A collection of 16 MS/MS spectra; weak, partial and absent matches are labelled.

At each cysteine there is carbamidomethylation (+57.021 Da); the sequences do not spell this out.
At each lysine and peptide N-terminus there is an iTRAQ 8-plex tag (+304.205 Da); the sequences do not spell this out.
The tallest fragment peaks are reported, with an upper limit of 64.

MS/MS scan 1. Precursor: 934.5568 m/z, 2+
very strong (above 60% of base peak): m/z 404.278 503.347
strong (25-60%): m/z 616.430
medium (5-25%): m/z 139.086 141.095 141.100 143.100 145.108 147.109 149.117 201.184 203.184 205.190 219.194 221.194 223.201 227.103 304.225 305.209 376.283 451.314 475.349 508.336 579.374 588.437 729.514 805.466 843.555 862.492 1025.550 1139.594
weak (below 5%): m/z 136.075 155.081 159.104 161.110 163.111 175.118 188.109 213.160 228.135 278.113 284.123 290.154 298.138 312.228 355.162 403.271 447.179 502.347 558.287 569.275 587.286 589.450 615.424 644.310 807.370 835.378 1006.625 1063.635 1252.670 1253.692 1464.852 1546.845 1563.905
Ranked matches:
- VVLINYGPEAGK, high
Error: -2.0 ppm
Cleavages seen: 10 of 11
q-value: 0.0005
Organism: Phaeodactylum tricornutum
Neutral mass: 1867.099 Da
Matched peaks: 451.314 = y1 | 508.336 = y2 | 579.374 = y3 | 805.466 = y5 | 862.492 = y6 | 1025.550 = y7 | 1139.594 = y8 | 1252.670 = y9 | 404.278 = b1 | 503.347 = b2 | 616.430 = b3 | 729.514 = b4 | 843.555 = b5 | 1006.625 = b6 | 1063.635 = b7 | 376.283 = a1 | 475.349 = a2 | 588.437 = a3 | 155.081 = int. GP | 213.160 = int. VL | 227.103 = int. PE | 228.135 = int. IN | 278.113 = int. NY | 284.123 = int. GPE | 298.138 = int. PEA | 355.162 = int. GPEA | 136.075 = Y immonium | 305.209 = tag ion

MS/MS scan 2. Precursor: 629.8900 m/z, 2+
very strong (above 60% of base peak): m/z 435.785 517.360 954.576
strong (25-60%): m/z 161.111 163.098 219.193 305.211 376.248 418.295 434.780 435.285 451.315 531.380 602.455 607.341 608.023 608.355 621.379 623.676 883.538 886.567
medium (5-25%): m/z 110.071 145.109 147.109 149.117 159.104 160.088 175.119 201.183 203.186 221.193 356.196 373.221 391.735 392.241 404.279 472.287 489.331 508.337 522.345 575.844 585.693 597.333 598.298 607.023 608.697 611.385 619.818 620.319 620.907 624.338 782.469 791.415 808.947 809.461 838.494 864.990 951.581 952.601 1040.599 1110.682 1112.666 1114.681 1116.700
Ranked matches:
- ANALIVPTR, fairly high
Error: -4.5 ppm
Cleavages seen: 4 of 8
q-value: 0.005
Organism: Phaeodactylum tricornutum
Neutral mass: 1257.765 Da
Matched peaks: 175.119 = y1 | 373.221 = y3 | 472.287 = y4 | 883.538 = y8 | 376.248 = b1 | 886.567 = b6 | 356.196 = y3-17 | 621.379 = parent-17(2+) | 305.211 = tag ion

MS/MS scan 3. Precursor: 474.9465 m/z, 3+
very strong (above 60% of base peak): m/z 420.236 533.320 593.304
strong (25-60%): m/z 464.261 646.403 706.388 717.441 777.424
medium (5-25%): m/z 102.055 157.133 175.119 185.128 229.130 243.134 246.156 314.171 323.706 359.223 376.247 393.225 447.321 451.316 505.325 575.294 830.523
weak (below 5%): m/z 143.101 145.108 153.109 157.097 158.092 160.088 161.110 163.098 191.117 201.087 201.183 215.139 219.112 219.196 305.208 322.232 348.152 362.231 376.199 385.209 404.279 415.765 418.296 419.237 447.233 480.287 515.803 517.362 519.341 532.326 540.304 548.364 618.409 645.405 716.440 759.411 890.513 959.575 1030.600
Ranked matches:
- DIIALEAFAR, high
Error: -0.6 ppm
Cleavages seen: 9 of 9
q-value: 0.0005
Organism: Phaeodactylum tricornutum
Neutral mass: 1421.818 Da
Matched peaks: 175.119 = y1 | 246.156 = y2 | 393.225 = y3 | 464.261 = y4 | 593.304 = y5 | 706.388 = y6 | 777.424 = y7 | 890.513 = y8 | 420.236 = b1 | 533.320 = b2 | 646.403 = b3 | 717.441 = b4 | 830.523 = b5 | 959.575 = b6 | 1030.600 = b7 | 158.092 = y1-17 | 229.130 = y2-17 | 376.199 = y3-17 | 447.233 = y4-17 | 575.294 = y5-18 | 759.411 = y7-18 | 505.325 = a2 | 618.409 = a3 | 157.133 = int. IA-28 | 185.128 = int. IA | 191.117 = int. AF-28 | 201.087 = int. EA | 215.139 = int. LE-28 | 219.112 = int. AF | 243.134 = int. LE | 314.171 = int. ALE | 348.152 = int. EAF | 385.209 = int. ALEA | 102.055 = E immonium

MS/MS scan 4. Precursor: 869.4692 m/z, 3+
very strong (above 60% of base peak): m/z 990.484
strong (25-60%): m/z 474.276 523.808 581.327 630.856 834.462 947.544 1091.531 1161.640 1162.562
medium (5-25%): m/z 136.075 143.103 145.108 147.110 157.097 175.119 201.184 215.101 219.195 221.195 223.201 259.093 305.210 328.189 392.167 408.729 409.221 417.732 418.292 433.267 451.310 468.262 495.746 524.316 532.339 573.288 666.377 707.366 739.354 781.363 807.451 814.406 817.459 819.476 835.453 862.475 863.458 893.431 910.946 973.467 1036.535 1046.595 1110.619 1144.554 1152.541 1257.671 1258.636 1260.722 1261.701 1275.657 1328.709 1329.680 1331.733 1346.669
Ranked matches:
- QVGSSAIVDVAIATPGELSSSASR, high
Error: -0.3 ppm
Cleavages seen: 13 of 23
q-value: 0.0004
Organism: Phaeodactylum tricornutum
Neutral mass: 2605.386 Da
Matched peaks: 175.119 = y1 | 707.366 = y7 | 893.431 = y9 | 990.484 = y10 | 495.746 = y10(2+) | 1091.531 = y11 | 1162.562 = y12 | 1275.657 = y13 | 433.267 = b1 | 532.339 = b2 | 834.462 = b6 | 947.544 = b7 | 1161.640 = b9 | 1260.722 = b10 | 1331.733 = b11 | 973.467 = y10-17 | 1144.554 = y12-18 | 1258.636 = y13-17 | 863.458 = parent-18(3+) | 157.097 = int. VG | 215.101 = int. VD | 328.189 = int. IVD | 305.210 = tag ion

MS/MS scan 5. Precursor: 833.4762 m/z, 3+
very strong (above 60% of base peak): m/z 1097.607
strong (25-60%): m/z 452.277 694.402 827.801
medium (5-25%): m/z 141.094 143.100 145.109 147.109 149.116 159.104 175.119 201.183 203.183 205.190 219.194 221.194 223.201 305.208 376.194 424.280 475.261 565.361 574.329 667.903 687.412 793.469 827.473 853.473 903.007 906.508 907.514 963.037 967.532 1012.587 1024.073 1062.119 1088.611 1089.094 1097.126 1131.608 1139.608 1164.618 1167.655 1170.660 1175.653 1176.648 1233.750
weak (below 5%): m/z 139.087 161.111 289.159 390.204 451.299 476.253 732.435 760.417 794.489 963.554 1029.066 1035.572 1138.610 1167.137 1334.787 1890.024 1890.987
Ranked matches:
- FLEVNQETNKLVVSNR, high
Error: -1.8 ppm
Cleavages seen: 14 of 15
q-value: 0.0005
Organism: Phaeodactylum tricornutum
Neutral mass: 2497.407 Da
Matched peaks: 175.119 = y1 | 289.159 = y2 | 376.194 = y3 | 475.261 = y4 | 574.329 = y5 | 687.412 = y6 | 1233.750 = y8 | 1334.787 = y9 | 667.903 = y9(2+) | 732.435 = y10(2+) | 853.473 = y12(2+) | 903.007 = y13(2+) | 967.532 = y14(2+) | 1024.073 = y15(2+) | 452.277 = b1 | 565.361 = b2 | 694.402 = b3 | 793.469 = b4 | 907.514 = b5 | 1035.572 = b6 | 1164.618 = b7 | 906.508 = b10(2+) | 963.037 = b11(2+) | 1012.587 = b12(2+) | 1062.119 = b13(2+) | 1097.126 = b14-17(2+) | 424.280 = a1 | 827.473 = parent-18(3+) | 827.801 = parent-17(3+)

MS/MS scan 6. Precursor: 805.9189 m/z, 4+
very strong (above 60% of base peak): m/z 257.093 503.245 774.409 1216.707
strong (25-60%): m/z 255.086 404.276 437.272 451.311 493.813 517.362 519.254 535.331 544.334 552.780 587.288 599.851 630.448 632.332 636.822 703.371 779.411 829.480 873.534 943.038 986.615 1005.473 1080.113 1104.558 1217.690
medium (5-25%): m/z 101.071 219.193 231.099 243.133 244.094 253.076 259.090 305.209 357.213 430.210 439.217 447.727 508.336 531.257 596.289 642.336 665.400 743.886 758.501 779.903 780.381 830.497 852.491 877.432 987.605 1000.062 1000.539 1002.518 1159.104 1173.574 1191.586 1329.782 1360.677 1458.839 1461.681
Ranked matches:
- AANDSNQVSVLTAALTTEQDIAALTNER, fairly high
Error: -1.9 ppm
Cleavages seen: 10 of 27
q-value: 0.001
Organism: Phaeodactylum tricornutum
Neutral mass: 3219.646 Da
Matched peaks: 519.254 = y4 | 632.332 = y5 | 703.371 = y6 | 774.409 = y7 | 1002.518 = y9 | 1360.677 = y12 | 877.432 = b6 | 1005.473 = b7 | 1104.558 = b8 | 1191.586 = b9 | 1173.574 = b9-18 | 101.071 = Q immonium | 305.209 = tag ion

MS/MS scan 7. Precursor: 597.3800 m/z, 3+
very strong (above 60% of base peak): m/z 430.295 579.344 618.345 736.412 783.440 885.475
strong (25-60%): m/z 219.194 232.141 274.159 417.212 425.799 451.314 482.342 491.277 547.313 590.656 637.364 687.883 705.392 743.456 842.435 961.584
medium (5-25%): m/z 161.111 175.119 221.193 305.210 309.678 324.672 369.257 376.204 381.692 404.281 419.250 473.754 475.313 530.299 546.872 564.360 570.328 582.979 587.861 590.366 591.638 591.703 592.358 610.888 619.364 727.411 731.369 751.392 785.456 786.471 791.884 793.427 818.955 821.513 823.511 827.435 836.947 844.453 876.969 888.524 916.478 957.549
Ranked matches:
- KLLQELGPQR, fairly high
Error: +8.2 ppm
Cleavages seen: 5 of 9
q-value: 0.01
Organism: Phaeodactylum tricornutum
Neutral mass: 1789.118 Da
Matched peaks: 175.119 = y1 | 570.328 = y5 | 827.435 = y7 | 369.257 = b1(2+) | 425.799 = b2(2+) | 482.342 = b3(2+) | 610.888 = b5(2+) | 591.703 = parent-17(3+) | 305.210 = tag ion

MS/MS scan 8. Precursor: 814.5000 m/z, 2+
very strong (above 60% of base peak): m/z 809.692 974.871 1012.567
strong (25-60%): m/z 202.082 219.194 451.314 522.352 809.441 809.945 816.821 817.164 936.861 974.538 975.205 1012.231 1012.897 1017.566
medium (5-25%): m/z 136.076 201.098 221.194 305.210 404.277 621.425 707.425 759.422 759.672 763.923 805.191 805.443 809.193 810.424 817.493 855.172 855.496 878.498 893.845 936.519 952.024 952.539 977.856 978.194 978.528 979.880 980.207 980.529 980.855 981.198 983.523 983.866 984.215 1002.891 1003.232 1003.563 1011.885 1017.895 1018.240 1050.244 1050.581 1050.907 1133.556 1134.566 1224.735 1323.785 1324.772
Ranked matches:
- VLDDVLAFK, low
Neutral mass: 1626.985 Da
Matched peaks: 451.314 = y1 | 1224.735 = y8 | 404.277 = b1 | 305.210 = tag ion

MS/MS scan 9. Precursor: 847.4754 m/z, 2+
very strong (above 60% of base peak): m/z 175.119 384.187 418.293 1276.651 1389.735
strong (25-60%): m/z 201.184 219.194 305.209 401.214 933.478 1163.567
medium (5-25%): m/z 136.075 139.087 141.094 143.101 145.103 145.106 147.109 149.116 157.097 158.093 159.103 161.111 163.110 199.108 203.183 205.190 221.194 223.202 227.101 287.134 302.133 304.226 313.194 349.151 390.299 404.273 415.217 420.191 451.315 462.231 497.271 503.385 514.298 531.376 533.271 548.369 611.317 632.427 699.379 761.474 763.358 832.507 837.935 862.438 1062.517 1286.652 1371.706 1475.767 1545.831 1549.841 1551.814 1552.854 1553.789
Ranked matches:
- LLTEAYANLPER, high
Error: +0.5 ppm
Cleavages seen: 9 of 11
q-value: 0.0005
Organism: Phaeodactylum tricornutum
Neutral mass: 1692.936 Da
Matched peaks: 175.119 = y1 | 401.214 = y3 | 514.298 = y4 | 699.379 = y6 | 862.438 = y7 | 933.478 = y8 | 1062.517 = y9 | 1163.567 = y10 | 1276.651 = y11 | 418.293 = b1 | 531.376 = b2 | 632.427 = b3 | 761.474 = b4 | 832.507 = b5 | 158.093 = y1-17 | 287.134 = y2-17 | 384.187 = y3-17 | 497.271 = y4-17 | 611.317 = y5-17 | 390.299 = a1 | 503.385 = a2 | 199.108 = int. PE-28 | 227.101 = int. PE | 302.133 = int. TEA | 349.151 = int. YAN | 415.217 = int. LTEA | 462.231 = int. YANL | 136.075 = Y immonium

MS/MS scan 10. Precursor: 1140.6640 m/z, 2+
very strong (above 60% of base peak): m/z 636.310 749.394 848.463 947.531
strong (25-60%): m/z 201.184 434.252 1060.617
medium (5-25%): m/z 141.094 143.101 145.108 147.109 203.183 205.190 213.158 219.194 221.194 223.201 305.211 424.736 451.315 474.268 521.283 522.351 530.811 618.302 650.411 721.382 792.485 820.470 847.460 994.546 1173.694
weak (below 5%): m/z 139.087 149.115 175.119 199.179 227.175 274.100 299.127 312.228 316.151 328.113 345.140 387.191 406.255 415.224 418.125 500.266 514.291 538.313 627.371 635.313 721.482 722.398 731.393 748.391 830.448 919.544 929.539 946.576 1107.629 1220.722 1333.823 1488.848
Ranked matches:
- ESDLVVLLISDAAQAK, high
Error: -2.8 ppm
Cleavages seen: 13 of 15
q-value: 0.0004
Neutral mass: 2279.313 Da
Matched peaks: 451.315 = y1 | 522.351 = y2 | 650.411 = y3 | 792.485 = y5 | 994.546 = y7 | 1107.629 = y8 | 1220.722 = y9 | 434.252 = b1 | 521.283 = b2 | 636.310 = b3 | 749.394 = b4 | 848.463 = b5 | 947.531 = b6 | 1060.617 = b7 | 1173.694 = b8 | 1488.848 = b11 | 618.302 = b3-18 | 731.393 = b4-18 | 830.448 = b5-18 | 406.255 = a1 | 820.470 = a5 | 199.179 = int. LL-28 | 213.158 = int. LV | 227.175 = int. LL | 274.100 = int. SDA | 312.228 = int. LVV | 316.151 = int. SDL | 345.140 = int. SDAA | 305.211 = tag ion

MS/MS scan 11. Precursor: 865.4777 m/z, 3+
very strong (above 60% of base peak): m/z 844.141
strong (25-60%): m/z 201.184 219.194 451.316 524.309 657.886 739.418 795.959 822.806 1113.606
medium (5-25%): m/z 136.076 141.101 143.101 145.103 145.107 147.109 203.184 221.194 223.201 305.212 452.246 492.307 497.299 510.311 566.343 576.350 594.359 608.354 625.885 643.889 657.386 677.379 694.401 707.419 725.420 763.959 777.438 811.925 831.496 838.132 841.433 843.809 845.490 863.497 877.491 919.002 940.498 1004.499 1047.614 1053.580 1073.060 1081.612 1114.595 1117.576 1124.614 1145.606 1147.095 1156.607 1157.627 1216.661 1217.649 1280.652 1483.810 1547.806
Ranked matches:
- M(ox)YKPAVYLYM(ox)QDK, high
Error: +2.3 ppm
Cleavages seen: 10 of 12
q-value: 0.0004
Organism: Phaeodactylum tricornutum
Neutral mass: 2593.411 Da
Matched peaks: 451.316 = y1 | 566.343 = y2 | 694.401 = y3 | 841.433 = y4 | 1004.499 = y5 | 1117.576 = y6 | 1280.652 = y7 | 1547.806 = y10 | 452.246 = b1 | 1047.614 = b3 | 524.309 = b3(2+) | 608.354 = b5(2+) | 657.886 = b6(2+) | 739.418 = b7(2+) | 795.959 = b8(2+) | 877.491 = b9(2+) | 677.379 = y3-17 | 777.438 = y4-64 | 940.498 = y5-64 | 1053.580 = y6-64 | 1483.810 = y10-64 | 844.141 = parent-64(3+) | 136.076 = Y immonium | 305.212 = tag ion

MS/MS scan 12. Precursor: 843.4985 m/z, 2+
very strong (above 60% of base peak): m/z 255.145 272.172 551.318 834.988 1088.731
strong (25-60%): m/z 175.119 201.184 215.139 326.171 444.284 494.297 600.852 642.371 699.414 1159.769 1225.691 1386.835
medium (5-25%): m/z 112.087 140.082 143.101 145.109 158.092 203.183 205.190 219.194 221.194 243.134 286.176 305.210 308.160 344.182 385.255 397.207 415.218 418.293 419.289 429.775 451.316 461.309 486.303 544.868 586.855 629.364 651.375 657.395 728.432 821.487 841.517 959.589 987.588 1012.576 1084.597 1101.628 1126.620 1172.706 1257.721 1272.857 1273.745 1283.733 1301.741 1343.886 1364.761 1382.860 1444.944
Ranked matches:
- RVNALENVTIPR, high
Error: -3.9 ppm
Cleavages seen: 9 of 11
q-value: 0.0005
Organism: Phaeodactylum tricornutum
Neutral mass: 1684.982 Da
Matched peaks: 175.119 = y1 | 272.172 = y2 | 385.255 = y3 | 486.303 = y4 | 699.414 = y6 | 1012.576 = y9 | 1126.620 = y10 | 1225.691 = y11 | 461.309 = b1 | 987.588 = b6 | 494.297 = b6(2+) | 1101.628 = b7 | 551.318 = b7(2+) | 600.852 = b8(2+) | 1301.741 = b9 | 651.375 = b9(2+) | 158.092 = y1-17 | 255.145 = y2-17 | 657.395 = b3-17 | 728.432 = b4-17 | 841.517 = b5-17 | 1084.597 = b7-17 | 1283.733 = b9-18 | 642.371 = b9-18(2+) | 959.589 = a6 | 1273.745 = a9 | 834.988 = parent-17(2+) | 215.139 = int. TI | 243.134 = int. LE | 112.087 = R-17 immonium | 305.210 = tag ion

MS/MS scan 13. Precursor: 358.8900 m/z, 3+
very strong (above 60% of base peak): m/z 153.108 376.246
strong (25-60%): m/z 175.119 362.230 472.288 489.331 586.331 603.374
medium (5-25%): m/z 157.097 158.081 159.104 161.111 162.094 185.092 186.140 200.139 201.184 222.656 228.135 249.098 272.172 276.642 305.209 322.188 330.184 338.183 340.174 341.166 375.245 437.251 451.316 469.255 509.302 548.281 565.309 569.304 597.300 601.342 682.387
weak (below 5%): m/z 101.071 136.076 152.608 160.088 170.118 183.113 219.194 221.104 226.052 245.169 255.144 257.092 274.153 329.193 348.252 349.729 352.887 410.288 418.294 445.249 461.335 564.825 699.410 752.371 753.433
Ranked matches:
- ALNLSPR, fairly high
Error: -1.7 ppm
Cleavages seen: 5 of 6
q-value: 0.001
Organism: Phaeodactylum tricornutum
Neutral mass: 1073.648 Da
Matched peaks: 175.119 = y1 | 272.172 = y2 | 472.288 = y4 | 586.331 = y5 | 699.410 = y6 | 376.246 = b1 | 489.331 = b2 | 603.374 = b3 | 255.144 = y2-17 | 228.135 = y4-17(2+) | 569.304 = y5-17 | 682.387 = y6-17 | 348.252 = a1 | 461.335 = a2 | 352.887 = parent-18(3+) | 157.097 = int. SP-28 | 185.092 = int. SP

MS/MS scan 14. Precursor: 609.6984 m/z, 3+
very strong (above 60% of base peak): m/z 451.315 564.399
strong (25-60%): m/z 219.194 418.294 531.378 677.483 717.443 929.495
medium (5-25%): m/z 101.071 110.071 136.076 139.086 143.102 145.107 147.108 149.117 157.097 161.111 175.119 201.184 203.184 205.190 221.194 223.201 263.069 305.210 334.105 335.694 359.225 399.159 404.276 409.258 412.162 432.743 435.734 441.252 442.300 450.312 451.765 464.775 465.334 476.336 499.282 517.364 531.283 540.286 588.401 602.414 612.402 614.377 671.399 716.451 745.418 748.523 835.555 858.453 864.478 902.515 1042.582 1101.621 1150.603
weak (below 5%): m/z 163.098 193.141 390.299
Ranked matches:
- LLADM(ox)QSALLK, high
Error: -3.4 ppm
Cleavages seen: 10 of 10
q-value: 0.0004
Organism: Phaeodactylum tricornutum
Neutral mass: 1826.073 Da
Matched peaks: 451.315 = y1 | 564.399 = y2 | 677.483 = y3 | 748.523 = y4 | 835.555 = y5 | 418.294 = b1 | 531.378 = b2 | 602.414 = b3 | 717.443 = b4 | 864.478 = b5 | 1150.603 = b8 | 390.299 = a1 | 263.069 = int. DM(ox) | 334.105 = int. ADM(ox) | 101.071 = Q immonium | 305.210 = tag ion

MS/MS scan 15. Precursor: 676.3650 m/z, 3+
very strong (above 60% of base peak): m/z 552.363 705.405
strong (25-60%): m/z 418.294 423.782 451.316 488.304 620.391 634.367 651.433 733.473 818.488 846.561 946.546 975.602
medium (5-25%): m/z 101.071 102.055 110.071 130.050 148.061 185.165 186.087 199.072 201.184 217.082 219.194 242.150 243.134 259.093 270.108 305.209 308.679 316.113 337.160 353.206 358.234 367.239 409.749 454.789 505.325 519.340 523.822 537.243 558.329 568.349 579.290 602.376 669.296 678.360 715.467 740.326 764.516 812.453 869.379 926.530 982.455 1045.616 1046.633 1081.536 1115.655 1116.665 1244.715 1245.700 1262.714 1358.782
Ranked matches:
- ISEALQVLEAHQAGQE, high
Error: +4.6 ppm
Cleavages seen: 12 of 15
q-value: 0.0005
Organism: Phaeodactylum tricornutum
Neutral mass: 2026.073 Da
Matched peaks: 148.061 = y1 | 669.296 = y6 | 740.326 = y7 | 869.379 = y8 | 982.455 = y9 | 1081.536 = y10 | 418.294 = b1 | 505.325 = b2 | 634.367 = b3 | 705.405 = b4 | 818.488 = b5 | 946.546 = b6 | 1045.616 = b7 | 1358.782 = b10 | 812.453 = b12(2+) | 130.050 = y1-18 | 259.093 = y2-17 | 316.113 = y3-17 | 337.160 = int. AHQ | 101.071 = Q immonium | 102.055 = E immonium | 110.071 = H immonium | 305.209 = tag ion

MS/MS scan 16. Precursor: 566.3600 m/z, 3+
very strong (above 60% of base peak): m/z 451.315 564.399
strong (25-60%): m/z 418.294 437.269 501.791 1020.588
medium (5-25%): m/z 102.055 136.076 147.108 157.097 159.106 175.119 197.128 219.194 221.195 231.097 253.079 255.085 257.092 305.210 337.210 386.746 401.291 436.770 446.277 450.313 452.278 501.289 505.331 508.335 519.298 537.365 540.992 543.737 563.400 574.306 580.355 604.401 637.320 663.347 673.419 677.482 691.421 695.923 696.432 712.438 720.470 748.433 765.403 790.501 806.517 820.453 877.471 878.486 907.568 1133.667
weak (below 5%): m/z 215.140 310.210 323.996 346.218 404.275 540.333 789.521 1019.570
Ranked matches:
- SIVSVTEILK, fairly high
Error: -0.8 ppm
Cleavages seen: 8 of 9
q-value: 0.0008
Organism: Phaeodactylum tricornutum
Neutral mass: 1696.058 Da
Matched peaks: 451.315 = y1 | 564.399 = y2 | 677.482 = y3 | 806.517 = y4 | 907.568 = y5 | 505.331 = b2 | 604.401 = b3 | 691.421 = b4 | 790.501 = b5 | 1020.588 = b7 | 1133.667 = b8 | 673.419 = b4-18 | 102.055 = E immonium | 305.210 = tag ion

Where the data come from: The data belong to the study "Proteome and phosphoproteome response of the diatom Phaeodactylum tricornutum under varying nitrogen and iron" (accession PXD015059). The sample is from Phaeodactylum tricornutum. The proteins were cleaved with trypsin. Acquisition instrument: LTQ Orbitrap Velos.